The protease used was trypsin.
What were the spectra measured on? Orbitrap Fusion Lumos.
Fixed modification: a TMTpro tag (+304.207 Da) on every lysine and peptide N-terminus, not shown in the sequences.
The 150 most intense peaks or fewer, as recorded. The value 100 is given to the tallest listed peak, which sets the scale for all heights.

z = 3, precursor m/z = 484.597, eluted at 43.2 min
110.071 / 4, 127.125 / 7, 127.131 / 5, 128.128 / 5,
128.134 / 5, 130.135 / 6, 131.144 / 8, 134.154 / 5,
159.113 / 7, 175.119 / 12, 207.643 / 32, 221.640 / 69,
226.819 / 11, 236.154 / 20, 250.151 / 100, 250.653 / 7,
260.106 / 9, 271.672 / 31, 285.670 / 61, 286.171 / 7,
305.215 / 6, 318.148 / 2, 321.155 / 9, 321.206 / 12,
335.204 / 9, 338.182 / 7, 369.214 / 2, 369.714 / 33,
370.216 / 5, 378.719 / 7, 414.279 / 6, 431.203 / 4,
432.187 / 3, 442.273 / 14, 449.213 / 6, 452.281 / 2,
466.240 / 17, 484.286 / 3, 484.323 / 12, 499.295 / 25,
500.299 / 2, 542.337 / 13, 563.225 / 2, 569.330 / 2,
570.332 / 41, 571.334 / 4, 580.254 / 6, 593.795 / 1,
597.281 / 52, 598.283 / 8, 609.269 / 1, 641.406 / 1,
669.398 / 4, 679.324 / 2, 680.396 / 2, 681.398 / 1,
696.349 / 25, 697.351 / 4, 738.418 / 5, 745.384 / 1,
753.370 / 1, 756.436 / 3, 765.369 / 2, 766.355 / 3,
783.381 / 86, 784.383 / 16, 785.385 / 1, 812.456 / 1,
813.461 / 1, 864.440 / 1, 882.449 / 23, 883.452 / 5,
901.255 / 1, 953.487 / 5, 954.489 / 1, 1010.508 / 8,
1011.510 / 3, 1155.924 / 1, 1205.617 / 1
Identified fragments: 110.071 (imm H), 127.125 (reporter), 127.131 (reporter), 128.128 (reporter), 128.134 (reporter), 130.135 (reporter), 131.144 (reporter), 134.154 (reporter), 175.119 (y(1)), 221.640 (b(1)²⁺), 250.151 (b(2)²⁺), 250.653 (b(2)²⁺+i), 260.106 (MQ internal), 285.670 (b(3)²⁺), 286.171 (b(3)²⁺+i), 305.215 (tag ion), 318.148 (SVM internal), 321.155 (y(2)-NH3), 335.204 (b(4)²⁺), 338.182 (y(2)), 369.714 (b(5)-H2O²⁺), 370.216 (b(5)-H2O²⁺+i), 378.719 (b(5)²⁺), 414.279 (a(1)), 442.273 (b(1)), 449.213 (y(3)-NH3), 466.240 (y(3)), 499.295 (b(2)), 500.299 (b(2)+i), 542.337 (a(3)), 570.332 (b(3)), 571.334 (b(3)+i), 580.254 (y(4)-NH3), 597.281 (y(4)), 598.283 (y(4)+i), 641.406 (a(4)), 669.398 (b(4)), 679.324 (y(5)-NH3), 696.349 (y(5)), 697.351 (y(5)+i), 738.418 (b(5)-H2O), 756.436 (b(5)), 765.369 (y(6)-H2O), 766.355 (y(6)-NH3), 783.381 (y(6)), 784.383 (y(6)+i), 785.385 (y(6)+2i), 864.440 (y(7)-H2O), 882.449 (y(7)), 883.452 (y(7)+i), 953.487 (y(8)), 954.489 (y(8)+i), 1010.508 (y(9)), 1011.510 (y(9)+i)
Peptide: HGAVSVMQYR
Match probability: 99%
Modified residues: only the fixed ones
Elemental formula: C57[13C]7H103N17[15N]2O17S
Calculated mass: 1450.7676 Da
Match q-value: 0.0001
Measured neutral mass: 1450.769 Da